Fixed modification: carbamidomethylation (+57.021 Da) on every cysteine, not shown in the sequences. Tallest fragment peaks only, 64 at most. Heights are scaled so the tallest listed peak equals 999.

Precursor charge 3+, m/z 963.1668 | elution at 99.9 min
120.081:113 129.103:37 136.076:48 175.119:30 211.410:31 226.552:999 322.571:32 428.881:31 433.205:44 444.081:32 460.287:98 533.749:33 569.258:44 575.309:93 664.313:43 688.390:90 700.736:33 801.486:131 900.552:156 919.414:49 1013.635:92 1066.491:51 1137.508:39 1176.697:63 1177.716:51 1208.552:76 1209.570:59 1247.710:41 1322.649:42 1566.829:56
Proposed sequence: KYNEEPSAFAALGFDAYLVILDAITR
Estimated probability: 0.99
Modifications: none
Monoisotopic mass: 2886.4804 Da
Bond coverage: 13 of 25
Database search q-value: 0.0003
Source protein: Branched-chain amino acid ABC transporter substrate-binding protein (CBS1_07665, A0ABX5QSY0)
Taxon: Fervidobacterium changbaicum
Measured neutral mass: 2886.479 Da
Order not shown by the fragments: K1-A8, G13-A16, A23-T25
Fragment annotation:
120.081 113 imm. F
129.103 37 none
136.076 48 imm. Y
175.119 30 y1
211.410 31 none
226.552 999 none
322.571 32 none
428.881 31 none
433.205 44 int LGFD
444.081 32 none
460.287 98 y4
533.749 33 b9(2+)
569.258 44 b10(2+)
575.309 93 y5
664.313 43 none
688.390 90 y6
700.736 33 none
801.486 131 y7
900.552 156 y8
919.414 49 b8
1013.635 92 y9
1066.491 51 b9
1137.508 39 b10
1176.697 63 y10
1177.716 51 none
1208.552 76 b11
1209.570 59 none
1247.710 41 none
1322.649 42 none
1566.829 56 y14

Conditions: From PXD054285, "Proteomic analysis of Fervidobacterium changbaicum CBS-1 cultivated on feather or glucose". The sample material stems from Fervidobacterium changbaicum. Experimental condition: strain: CBS-1; genome: CP026721. Digestion: trypsin. Spectra were acquired on Orbitrap Exploris 480.